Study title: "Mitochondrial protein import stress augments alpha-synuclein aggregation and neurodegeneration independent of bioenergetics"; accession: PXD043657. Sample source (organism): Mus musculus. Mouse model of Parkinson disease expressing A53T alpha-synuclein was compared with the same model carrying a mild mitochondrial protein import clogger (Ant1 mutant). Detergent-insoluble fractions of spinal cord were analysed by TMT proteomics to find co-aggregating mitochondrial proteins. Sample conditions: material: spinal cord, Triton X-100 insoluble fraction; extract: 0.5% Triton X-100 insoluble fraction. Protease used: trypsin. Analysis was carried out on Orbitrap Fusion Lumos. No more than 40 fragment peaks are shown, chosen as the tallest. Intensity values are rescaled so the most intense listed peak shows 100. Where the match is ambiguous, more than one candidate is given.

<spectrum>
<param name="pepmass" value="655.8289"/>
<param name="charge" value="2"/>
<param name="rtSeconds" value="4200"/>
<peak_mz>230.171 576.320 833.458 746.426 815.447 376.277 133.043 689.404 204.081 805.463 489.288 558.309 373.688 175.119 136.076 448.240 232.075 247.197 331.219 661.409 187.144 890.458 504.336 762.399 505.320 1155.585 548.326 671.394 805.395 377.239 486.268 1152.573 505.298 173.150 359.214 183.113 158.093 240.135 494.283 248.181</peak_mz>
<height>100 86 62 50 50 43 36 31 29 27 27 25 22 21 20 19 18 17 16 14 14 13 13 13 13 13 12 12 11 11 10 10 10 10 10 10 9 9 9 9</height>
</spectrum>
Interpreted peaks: [(331.22, "b(1) +[TMT6plex]-T"), (489.29, "b(3) +SA"), (576.32, "b(4) +S"), (689.40, "b(5) +I"), (746.43, "b(6) +G"), (833.46, "b(7) +S"), (558.31, "b(4)-H2O"), (671.39, "b(5)-H2O"), (815.45, "b(7)-H2O"), (548.33, "a(4)"), (661.41, "a(5)"), (805.46, "a(7)"), (133.04, "C(cam) immonium"), (230.17, "cleaved tag")]
Interpretation: [TMT6plex]-TSASIGSLC[Carbamidomethyl]AD
Reliability: 0.99
Not ruled out: -
Modified residues: a TMT 6/10/11-plex tag on the N-terminus and carbamidomethylation on C9
Monoisotopic mass: 1309.6387 Da
Precursor error: +3.5 ppm
Explained intensity: 59%
Cleavages seen: 6 of 10
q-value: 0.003
Cleavage: one end was not made by the enzyme